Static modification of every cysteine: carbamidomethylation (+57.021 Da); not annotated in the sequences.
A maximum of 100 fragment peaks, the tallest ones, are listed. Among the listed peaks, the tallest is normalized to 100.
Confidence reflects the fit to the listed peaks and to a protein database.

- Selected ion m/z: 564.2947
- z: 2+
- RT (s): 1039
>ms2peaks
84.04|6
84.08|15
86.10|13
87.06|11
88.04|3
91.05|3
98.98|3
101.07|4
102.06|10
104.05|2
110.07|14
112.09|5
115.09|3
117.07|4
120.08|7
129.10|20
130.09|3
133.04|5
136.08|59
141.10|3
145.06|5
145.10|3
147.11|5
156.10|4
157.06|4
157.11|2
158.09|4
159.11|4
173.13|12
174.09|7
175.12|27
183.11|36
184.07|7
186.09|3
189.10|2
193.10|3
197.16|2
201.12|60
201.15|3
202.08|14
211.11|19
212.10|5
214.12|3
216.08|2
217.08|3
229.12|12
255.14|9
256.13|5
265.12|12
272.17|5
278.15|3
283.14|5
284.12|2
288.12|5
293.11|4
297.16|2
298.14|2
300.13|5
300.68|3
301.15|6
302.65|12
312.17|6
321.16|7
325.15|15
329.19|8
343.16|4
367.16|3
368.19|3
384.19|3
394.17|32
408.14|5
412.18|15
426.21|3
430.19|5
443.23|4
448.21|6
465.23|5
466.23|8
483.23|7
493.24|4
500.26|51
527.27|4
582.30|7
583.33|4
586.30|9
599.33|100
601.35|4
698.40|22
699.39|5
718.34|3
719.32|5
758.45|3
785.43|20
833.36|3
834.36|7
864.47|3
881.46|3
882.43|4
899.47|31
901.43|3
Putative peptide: EVNSVVGNGPR
Posterior probability: 0.99
Modifications: none
Formula: C46H78N16O17
Theoretical neutral mass: 1126.5731 Da
Mass error: +1.6 ppm
Intensity explained: 52%
Bonds covered: 9 of 10
From protein: Rab11 family interacting protein 4A (A0A068Y9A2)
Stretches of unproven order: E1-V2
Peak labels: immonium E-H2O = 84.04 | immonium N = 87.06 | a1 = 102.06 | immonium R-NH3 = 112.09 | y1-H2O = 157.11 | y1-NH3 = 158.09 | internal NS-CO = 174.09 | y1 = 175.12 | internal NS-H2O = 184.07 | a2 = 201.12 | internal NS = 202.08 | b2-H2O = 211.11 | internal VN = 214.12 | b2 = 229.12 | y2-NH3 = 255.14 | y2 = 272.17 | y3-NH3 = 312.17 | b3-H2O = 325.15 | y3 = 329.19 | b3 = 343.16 | b4-H2O = 412.18 | y4-NH3 = 426.21 | b4 = 430.19 | y4 = 443.23 | y5-NH3 = 483.23 | y5 = 500.26 | y6-NH3 = 582.30 | y6 = 599.33 | y7 = 698.40 | y8 = 785.43 | y9-H2O = 881.46 | y9 = 899.47

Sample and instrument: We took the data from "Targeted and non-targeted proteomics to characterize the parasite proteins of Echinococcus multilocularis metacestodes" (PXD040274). The biological source of the sample is Echinococcus multilocularis. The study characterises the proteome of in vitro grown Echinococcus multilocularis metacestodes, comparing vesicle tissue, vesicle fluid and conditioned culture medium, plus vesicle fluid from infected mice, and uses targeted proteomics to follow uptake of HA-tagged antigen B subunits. Recorded for this sample: material: metacestode vesicle tissue; method: nanoLC C18, Q Exactive, data-dependent label-free. Digested with trypsin. Spectra were acquired by HCD fragmentation.